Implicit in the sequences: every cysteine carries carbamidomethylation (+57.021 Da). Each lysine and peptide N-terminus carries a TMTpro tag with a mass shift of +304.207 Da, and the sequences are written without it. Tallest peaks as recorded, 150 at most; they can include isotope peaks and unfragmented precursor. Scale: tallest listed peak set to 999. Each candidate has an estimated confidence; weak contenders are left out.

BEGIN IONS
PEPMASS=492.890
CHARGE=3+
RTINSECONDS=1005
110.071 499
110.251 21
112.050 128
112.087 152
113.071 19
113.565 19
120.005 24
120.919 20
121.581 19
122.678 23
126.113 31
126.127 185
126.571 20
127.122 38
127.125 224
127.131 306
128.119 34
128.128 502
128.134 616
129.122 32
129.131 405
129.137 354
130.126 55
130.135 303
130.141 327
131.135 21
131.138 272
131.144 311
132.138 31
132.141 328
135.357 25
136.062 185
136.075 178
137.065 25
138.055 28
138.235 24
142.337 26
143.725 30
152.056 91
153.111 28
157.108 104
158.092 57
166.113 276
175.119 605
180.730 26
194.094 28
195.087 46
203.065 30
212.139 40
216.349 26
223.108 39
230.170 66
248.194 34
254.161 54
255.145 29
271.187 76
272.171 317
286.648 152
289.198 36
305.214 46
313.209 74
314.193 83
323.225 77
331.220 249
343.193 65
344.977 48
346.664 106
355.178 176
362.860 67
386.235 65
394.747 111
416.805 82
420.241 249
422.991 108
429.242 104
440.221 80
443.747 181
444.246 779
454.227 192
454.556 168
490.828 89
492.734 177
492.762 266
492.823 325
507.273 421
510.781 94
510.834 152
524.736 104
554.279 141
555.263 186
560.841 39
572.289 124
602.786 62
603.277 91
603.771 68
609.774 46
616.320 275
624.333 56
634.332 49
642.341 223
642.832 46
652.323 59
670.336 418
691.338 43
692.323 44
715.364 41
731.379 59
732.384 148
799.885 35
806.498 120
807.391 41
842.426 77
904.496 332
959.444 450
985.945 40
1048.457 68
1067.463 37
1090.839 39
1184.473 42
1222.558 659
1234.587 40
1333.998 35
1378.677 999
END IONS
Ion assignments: 175.119 is y1, 331.220 is y2, 166.113 is y2^2+, 420.241 is b1, 507.273 is b2, 670.336 is b3, 807.391 is b4, 157.108 is y1-18, 158.092 is y1-17, 313.209 is y2-18, 314.193 is y2-17, 572.289 is y5-98, 286.648 is y5-98^2+, 355.178 is y6-98^2+, 959.444 is y8-98, 652.323 is b3-18, 1048.457 is b7-98, 524.736 is b7-98^2+, 602.786 is b8-98^2+, 642.341 is a3, 110.071 is immonium H, 112.087 is immonium R-17, 136.075 is immonium Y, 305.214 is whole tag, 126.127 is tag reporter, 127.122 is tag reporter, 127.125 is tag reporter, 127.131 is tag reporter, 128.128 is tag reporter, 128.134 is tag reporter, 129.131 is tag reporter, 129.137 is tag reporter, 130.135 is tag reporter, 130.141 is tag reporter, 131.135 is tag reporter, 131.138 is tag reporter, 131.144 is tag reporter, 132.138 is tag reporter, 132.141 is tag reporter
Best hit: DSYHGS(+79.97)DRR (99%)
Mods: phosphorylation on S6
Molecular formula: C51[13C]7H91N18[15N]2O23P
Calculated mass: 1475.6479 Da
Explained intensity: 51%
Bonds covered: 6 of 8
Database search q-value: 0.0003
Source protein: RNA-binding motif protein, X-linked 2 (Rbmx2, Q8R0F5)
Protein's organism: Mus musculus
Observed mass: 1475.648 Da
Stretches of unproven order: G5-D7

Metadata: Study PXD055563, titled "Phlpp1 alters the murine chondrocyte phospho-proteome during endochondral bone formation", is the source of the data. The sample was taken from Mus musculus. Sample conditions: material: chondrocytes; extract: phosphopeptide enriched (Fe-NTA); fraction: 05. Digest: trypsin. Data acquired on Orbitrap Fusion Lumos.